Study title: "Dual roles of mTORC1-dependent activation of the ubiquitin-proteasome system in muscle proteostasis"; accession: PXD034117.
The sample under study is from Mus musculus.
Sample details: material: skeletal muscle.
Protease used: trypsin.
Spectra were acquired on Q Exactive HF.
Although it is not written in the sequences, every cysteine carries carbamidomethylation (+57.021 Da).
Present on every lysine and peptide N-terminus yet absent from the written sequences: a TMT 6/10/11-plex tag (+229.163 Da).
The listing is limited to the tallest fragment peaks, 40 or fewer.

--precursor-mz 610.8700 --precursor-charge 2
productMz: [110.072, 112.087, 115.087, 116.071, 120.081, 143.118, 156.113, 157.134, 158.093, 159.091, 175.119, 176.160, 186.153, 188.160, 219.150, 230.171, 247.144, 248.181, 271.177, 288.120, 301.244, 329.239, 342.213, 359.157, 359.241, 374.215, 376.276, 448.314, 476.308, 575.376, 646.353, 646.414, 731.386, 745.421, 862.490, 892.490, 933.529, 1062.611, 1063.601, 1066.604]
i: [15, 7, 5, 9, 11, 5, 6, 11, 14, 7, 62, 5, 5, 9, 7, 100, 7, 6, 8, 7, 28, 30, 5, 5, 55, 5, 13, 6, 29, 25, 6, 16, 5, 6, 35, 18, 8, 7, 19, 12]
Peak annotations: Imm-R-NH3 at 112.087 | Imm-F at 120.081 | y(1)-NH3 at 158.093 | y(1) at 175.119 | int. FV-CO at 219.150 | whole tag at 230.171 | int. FV at 247.144 | y(2)-NH3 at 271.177 | int. ATD at 288.120 | a(1) at 301.244 | b(1) at 329.239 | y(3)-NH3 at 342.213 | int. ATDA at 359.157 | y(3) at 359.241 | a(2) at 448.314 | b(2) at 476.308 | b(3) at 575.376 | y(6) at 646.353 | b(4) at 646.414 | y(7) at 745.421 | b(6) at 862.490 | y(8) at 892.490 | b(7) at 933.529
Match: VFVATDAIR
Estimated confidence: 90%
Calculated mass: 1219.7128 Da
Precursor error: +10.4 ppm
Matched intensity: 78%
Organism: Mus musculus
Measured neutral mass: 1219.725 Da
Order taken from the database: T5-D6